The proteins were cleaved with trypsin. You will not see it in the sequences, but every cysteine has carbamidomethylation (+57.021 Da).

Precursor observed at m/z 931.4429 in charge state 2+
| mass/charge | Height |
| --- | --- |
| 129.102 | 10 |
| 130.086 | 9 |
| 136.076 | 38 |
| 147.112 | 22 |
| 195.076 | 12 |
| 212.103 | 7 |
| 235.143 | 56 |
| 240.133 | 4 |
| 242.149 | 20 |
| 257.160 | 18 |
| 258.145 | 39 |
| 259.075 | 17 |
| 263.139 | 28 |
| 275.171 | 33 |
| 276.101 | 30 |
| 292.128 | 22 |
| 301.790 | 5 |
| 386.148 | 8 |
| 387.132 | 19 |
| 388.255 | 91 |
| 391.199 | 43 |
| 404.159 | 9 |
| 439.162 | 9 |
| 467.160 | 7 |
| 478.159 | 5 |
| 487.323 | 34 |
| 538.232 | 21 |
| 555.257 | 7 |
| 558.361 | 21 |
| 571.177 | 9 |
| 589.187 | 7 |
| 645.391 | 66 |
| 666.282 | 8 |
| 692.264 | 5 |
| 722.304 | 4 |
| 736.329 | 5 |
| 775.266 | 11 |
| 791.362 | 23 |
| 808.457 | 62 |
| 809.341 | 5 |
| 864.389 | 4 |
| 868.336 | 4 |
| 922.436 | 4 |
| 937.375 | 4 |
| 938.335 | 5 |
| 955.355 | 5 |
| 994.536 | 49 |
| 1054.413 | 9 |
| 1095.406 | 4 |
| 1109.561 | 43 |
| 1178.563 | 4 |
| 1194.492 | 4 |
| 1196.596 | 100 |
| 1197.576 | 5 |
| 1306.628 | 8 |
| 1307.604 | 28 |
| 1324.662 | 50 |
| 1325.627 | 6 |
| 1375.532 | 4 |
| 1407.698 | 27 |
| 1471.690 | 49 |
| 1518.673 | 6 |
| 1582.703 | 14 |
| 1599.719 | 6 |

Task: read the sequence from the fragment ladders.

The precursor ion (m/z 931.4429, charge 2+) has a neutral mass of 1860.871 Da.

y ions, from the C-terminus, starting at water plus a proton (19.018):
y1 147.112: +128.094 = K
y2 275.171: +128.059 = Q
y3 388.255: +113.084 = L/I
y4 487.323: +99.068 = V
y5 558.361: +71.038 = A
y6 645.391: +87.030 = S
y7 808.457: +163.066 = Y
y8 994.536: +186.079 = W
y9 1109.561: +115.025 = D
y10 1196.596: +87.035 = S
y11 1324.662: +128.066 = Q
y12 1471.690: +147.028 = M(+15.99)
Intact peptide (MH+) less the final y ion: 390.19 = unidentified residues

Start at 1.007 (a proton) and follow the b series from the N-terminus:
b2 263.139: +262.132 = possibly V + Y
b3 391.199: +128.060 = Q
b4 538.232: +147.033 = M(+15.99)
b5 666.282: +128.050 = Q

Combined: <262.132>QM[Oxidation]QSDWYSAVLQK. These steps give only the mass of each gap. Mass does not tell L from I, so L stands for either.

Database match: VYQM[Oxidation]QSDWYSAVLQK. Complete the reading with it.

262.132 Da is VY, whose residues add up to 262.132.
Whole peptide: calculated 1860.872 Da, measured 1860.871.

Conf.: 0.99
Fragment annotation:
y10: 1196.596
y3: 388.255
y6: 645.391
y7: 808.457
a2: 235.143
y11: 1324.662
y8: 994.536
y12: 1471.690
y9: 1109.561
b3: 391.199
y2-NH3: 258.145
imm(Y): 136.076
y4: 487.323
y2: 275.171
int(QM[Oxidation]): 276.101
b2: 263.139
y13-H2O++: 791.362
int(YQ): 292.128
y1: 147.112
y5: 558.361
b4: 538.232
int(LQ): 242.149
y2-H2O: 257.160
y13-NH3: 1582.703
y1-H2O: 129.102
int(YQM[Oxidation]): 439.162
int(QM[Oxidation]Q): 404.159
y1-NH3: 130.086
b5: 666.282
y11-H2O: 1306.628
int(M[Oxidation]QSD): 478.159
precursor-H2O++: 922.436